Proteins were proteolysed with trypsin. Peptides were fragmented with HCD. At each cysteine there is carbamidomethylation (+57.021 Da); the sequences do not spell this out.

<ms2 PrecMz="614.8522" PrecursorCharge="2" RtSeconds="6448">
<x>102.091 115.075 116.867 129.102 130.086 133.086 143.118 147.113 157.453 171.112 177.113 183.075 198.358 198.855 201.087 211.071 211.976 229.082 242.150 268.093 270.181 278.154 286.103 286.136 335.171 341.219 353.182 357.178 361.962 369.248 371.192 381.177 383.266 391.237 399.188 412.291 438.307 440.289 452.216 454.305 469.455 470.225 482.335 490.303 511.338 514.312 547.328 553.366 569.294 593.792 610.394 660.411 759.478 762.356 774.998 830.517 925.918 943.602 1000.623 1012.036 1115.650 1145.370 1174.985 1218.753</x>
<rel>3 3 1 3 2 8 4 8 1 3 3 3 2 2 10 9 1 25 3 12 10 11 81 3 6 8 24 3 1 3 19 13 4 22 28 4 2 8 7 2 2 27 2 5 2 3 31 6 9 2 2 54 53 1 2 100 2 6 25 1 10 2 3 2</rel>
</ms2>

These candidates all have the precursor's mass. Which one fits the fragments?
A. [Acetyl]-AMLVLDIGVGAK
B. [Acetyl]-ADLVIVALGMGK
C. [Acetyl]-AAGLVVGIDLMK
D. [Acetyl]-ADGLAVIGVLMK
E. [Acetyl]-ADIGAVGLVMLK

Option D. Matched b and y ions by option: 2 for A, 5 for B, 4 for C, 16 for D and 12 for E.

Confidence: firm
Fragment matches:
  147.11 y1 +K
  278.15 y2 +M
  391.24 y3 +L
  490.30 y4 +V
  547.33 y5 +G
  660.41 y6 +I
  759.48 y7 +V
  830.52 y8 +A
  943.60 y9 +L
  1000.62 y10 +G
  1115.65 y11 +D
  229.08 b2 +[Acetyl]-AD
  286.10 b3 +G
  399.19 b4 +L
  470.23 b5 +A
  569.29 b6 +V
  129.10 y1-H2O
  130.09 y1-NH3
  211.07 b2-H2O
  268.09 b3-H2O
  381.18 b4-H2O
  452.22 b5-H2O
  201.09 a2
  371.19 a4
  143.12 internal GL-CO
  171.11 internal GL
  242.15 internal GLA
  270.18 internal VIG
  341.22 internal GLAV
  357.18 internal DGLA
  369.25 internal VIGV
  383.27 internal IGVL